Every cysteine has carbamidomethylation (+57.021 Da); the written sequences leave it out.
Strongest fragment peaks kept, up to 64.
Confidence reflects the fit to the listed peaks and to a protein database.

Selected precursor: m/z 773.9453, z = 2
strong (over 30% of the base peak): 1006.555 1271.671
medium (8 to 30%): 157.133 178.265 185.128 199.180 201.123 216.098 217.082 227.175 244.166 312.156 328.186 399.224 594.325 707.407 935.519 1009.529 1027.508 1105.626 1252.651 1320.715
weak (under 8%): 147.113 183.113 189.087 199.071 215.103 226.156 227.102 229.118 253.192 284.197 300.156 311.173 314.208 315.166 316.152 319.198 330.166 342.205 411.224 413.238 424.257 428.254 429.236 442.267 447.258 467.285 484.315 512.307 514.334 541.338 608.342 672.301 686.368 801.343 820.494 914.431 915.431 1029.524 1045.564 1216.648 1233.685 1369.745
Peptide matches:
  LLSQVADILFQTAK | 99%
Precursor error: -0.4 ppm | Intensity explained: 39% | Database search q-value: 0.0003 | Protein: Uridine 5'-monophosphate synthase (Umps, P13439) | Organism: Mus musculus | Precursor neutral mass: 1545.876 Da
Interpreted peaks: 147.113 [y1]; 319.198 [y3]; 447.258 [y4]; 594.325 [y5]; 707.407 [y6]; 820.494 [y7]; 935.519 [y8]; 1006.555 [y9]; 1105.626 [y10]; 1233.685 [y11]; 1320.715 [y12]; 227.175 [b2]; 314.208 [b3]; 442.267 [b4]; 541.338 [b5]; 201.123 [y2-NH3]; 1216.648 [y11-NH3]; 608.342 [y11-H2O^2]; 424.257 [b4-H2O]; 199.180 [a2]; 300.156 [internal ADI]; 315.166 [internal SQV]; 342.205 [internal DIL]; 399.224 [internal VADI]; 413.238 [internal ADIL]; 428.254 [internal LSQV]

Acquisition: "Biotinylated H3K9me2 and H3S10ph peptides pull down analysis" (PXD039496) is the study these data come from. Sample source (organism): Mus musculus. Mouse spermatogonial stem cells were differentiated in vitro for 48 h by co-culture with testicular somatic cells, and lysates were used for pull-down with biotinylated histone H3 peptides. Unmodified H3, H3K9me2 and H3S10ph peptide baits (three replicates each) were compared to identify modification-specific binding proteins. Recorded for this sample: strain: EGFP-SSC cell line; material: spermatogonial stem cell lysate; treatment: H3K9me2 peptide bait; time: 48 h differentiation co-culture; extract: biotin-streptavidin peptide pull-down, on-bead digest. Digestion: trypsin. Acquisition instrument: Orbitrap Fusion Lumos. Charge deconvolution was applied to those fragments whose charge was readable.